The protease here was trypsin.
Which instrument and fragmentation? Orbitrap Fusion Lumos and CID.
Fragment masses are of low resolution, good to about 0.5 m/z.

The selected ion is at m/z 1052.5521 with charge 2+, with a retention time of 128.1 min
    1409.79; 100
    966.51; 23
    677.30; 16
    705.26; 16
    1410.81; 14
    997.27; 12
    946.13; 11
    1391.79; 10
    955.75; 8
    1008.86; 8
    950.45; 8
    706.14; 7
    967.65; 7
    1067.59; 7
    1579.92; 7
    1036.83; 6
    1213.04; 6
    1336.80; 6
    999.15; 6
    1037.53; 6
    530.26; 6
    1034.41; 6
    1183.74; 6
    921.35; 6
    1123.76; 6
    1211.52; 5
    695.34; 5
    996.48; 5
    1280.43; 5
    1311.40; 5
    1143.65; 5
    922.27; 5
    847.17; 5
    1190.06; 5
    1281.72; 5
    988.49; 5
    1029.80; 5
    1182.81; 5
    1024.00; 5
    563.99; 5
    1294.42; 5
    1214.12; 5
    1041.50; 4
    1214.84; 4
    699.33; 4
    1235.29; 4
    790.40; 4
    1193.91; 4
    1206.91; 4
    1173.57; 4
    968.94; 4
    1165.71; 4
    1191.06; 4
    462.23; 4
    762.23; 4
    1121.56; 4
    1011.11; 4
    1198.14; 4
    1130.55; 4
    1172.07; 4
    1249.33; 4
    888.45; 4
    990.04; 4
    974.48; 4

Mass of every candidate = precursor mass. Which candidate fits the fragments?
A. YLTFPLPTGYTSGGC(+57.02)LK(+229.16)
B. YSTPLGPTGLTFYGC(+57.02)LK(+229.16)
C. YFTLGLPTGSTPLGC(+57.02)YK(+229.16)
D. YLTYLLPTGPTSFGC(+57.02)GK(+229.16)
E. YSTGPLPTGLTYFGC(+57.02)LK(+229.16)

C. A count of matched b and y ions gives 5 for A, 3 for B, 14 for C, 0 for D and 2 for E.

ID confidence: confident
Ions assigned:
677.30	b6-H2O
695.34	b6
699.33	y3
705.26	y11++
790.40	y13++
950.45	b9
966.51	y6
967.65	y6 iso1
1037.53	b10
1067.59	y7
1391.79	y11-H2O
1409.79	y11
1410.81	y11 iso1
1579.92	y13